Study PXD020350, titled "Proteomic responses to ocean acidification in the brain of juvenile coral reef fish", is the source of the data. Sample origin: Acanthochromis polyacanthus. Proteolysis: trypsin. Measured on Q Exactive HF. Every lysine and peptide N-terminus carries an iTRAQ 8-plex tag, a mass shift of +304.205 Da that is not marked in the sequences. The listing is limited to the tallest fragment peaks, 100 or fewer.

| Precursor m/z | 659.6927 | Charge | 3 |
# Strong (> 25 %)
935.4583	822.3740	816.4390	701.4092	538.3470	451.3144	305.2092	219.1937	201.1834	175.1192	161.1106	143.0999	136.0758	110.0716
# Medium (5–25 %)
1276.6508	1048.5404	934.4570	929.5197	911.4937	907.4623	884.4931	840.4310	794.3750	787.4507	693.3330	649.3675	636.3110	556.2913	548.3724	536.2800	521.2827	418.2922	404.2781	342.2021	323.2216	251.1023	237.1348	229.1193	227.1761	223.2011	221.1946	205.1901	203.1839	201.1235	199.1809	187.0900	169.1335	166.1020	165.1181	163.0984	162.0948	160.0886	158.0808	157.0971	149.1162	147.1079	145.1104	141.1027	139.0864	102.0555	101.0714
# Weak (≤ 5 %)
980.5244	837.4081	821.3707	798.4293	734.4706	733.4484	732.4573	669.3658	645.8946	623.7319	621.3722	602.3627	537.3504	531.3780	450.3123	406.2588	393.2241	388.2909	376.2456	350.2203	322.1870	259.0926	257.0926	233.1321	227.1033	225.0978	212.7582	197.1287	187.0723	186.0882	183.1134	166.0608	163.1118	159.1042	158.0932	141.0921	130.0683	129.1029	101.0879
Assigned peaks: 451.3144 [y1 +K], 538.3470 [y2 +S], 701.4092 [y3 +Y], 816.4390 [y4 +D], 929.5197 [y5 +L], 406.2588 [b1 +T], 521.2827 [b2 +D], 636.3110 [b3 +D], 693.3330 [b4 +G], 822.3740 [b5 +E], 935.4583 [b6 +I], 1048.5404 [b7 +L], 1276.6508 [b9 +LD], 342.2021 [y3-H2O++], 798.4293 [y4-H2O], 794.3750 [a5], 907.4623 [a6], 187.0723 [int GE], 199.1809 [int IL-CO], 201.1235 [int LD-CO], 227.1761 [int IL], 229.1193 [int LD], 251.1023 [int YS], 102.0555 [imm. E], 136.0758 [imm. Y], 305.2092 [cleaved tag]
Assignment: TDDGEILLDYSK (confident, 99%)
Molecular formula: C73[13C]14H141N19[15N]2O30; Intensity explained: 50%; Backbone bonds with an ion: 11 of 11